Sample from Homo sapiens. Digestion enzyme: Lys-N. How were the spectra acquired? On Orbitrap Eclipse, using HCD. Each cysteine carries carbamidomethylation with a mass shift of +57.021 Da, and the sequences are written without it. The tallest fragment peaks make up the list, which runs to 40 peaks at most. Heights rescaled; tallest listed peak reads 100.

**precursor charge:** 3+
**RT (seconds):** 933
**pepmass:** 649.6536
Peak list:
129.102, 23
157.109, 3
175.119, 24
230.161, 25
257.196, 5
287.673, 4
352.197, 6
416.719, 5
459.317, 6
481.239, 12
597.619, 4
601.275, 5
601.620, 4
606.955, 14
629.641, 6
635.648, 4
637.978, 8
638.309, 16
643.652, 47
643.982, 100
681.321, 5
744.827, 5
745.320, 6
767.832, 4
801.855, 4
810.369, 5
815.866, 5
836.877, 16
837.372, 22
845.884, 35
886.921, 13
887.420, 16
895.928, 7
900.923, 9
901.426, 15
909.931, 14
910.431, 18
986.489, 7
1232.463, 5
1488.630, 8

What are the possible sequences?
1) KKAEEERDEEEDKRR (confidence 99%)

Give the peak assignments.
b2++ (129.10), y1-H2O (157.11), y1 (175.12), y3++ (230.16), b2 (257.20), y4++ (287.67), y5++ (352.20), y6++ (416.72), y3 (459.32), y7++ (481.24), y14+++ (606.96), parent-H2O+++ (643.65), parent-NH3+++ (643.98), y10++ (681.32), b12++ (744.83), y12-NH3++ (801.86), y12++ (810.37), y13-H2O++ (836.88), y13-NH3++ (837.37), y13++ (845.88), b14++ (886.92), b14++ isotope (887.42), y14-H2O++ (900.92), y14-NH3++ (901.43), y14++ (909.93), y14++ isotope (910.43), b8 (986.49), b12 (1488.63)